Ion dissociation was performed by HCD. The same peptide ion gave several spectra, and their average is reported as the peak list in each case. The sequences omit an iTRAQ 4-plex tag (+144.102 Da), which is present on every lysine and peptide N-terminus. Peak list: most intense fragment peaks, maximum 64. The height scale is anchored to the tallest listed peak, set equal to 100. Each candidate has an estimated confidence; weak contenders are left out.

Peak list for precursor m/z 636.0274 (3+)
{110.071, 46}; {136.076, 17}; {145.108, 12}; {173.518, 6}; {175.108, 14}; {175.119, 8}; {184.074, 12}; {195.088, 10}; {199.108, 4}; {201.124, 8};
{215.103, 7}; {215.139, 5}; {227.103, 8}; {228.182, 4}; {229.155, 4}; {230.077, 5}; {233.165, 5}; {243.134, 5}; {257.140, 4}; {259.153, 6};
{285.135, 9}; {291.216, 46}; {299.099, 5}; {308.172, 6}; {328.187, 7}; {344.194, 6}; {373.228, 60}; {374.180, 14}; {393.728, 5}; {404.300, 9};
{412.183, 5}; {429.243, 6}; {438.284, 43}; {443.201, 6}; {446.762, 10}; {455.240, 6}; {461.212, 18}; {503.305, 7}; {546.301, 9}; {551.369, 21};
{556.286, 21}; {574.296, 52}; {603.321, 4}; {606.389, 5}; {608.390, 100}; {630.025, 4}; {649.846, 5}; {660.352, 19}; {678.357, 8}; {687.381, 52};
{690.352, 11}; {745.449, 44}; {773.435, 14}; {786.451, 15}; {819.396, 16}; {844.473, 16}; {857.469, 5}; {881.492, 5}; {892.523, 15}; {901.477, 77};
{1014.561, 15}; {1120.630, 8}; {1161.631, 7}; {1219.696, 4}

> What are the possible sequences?
NDSIIVDIFHGLFK (prob. 99%)

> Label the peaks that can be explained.
291.22 is y1; 438.28 is y2; 551.37 is y3; 608.39 is y4; 745.45 is y5; 373.23 is y5 2+; 892.52 is y6; 446.76 is y6 2+; 503.31 is y7 2+; 1120.63 is y8; 1219.70 is y9; 259.15 is b1; 374.18 is b2; 461.21 is b3; 574.30 is b4; 687.38 is b5; 786.45 is b6; 901.48 is b7; 1014.56 is b8; 1161.63 is b9; 649.85 is b10 2+; 678.36 is b11 2+; 443.20 is b3-H2O; 556.29 is b4-H2O; 546.30 is a4; 630.03 is parent-H2O 3+; 195.09 is int(HG); 201.12 is int(SI); 215.10 is int(VD); 257.14 is int(FH-CO); 285.14 is int(FH); 308.17 is int(HGL); 328.19 is int(IVD); 455.24 is int(IFHG); 110.07 is Imm-H; 145.11 is tag ion

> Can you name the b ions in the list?
b1, b2, b3, b4, b5, b6, b7, b8, b9, b10 and b11.

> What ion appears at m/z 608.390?
The ion observed at m/z 608.390 is y4. It represents the last 4 residues (GLFK), charge 1+.

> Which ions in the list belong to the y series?
y1, y2, y3, y4, y5, y6, y7, y8 and y9.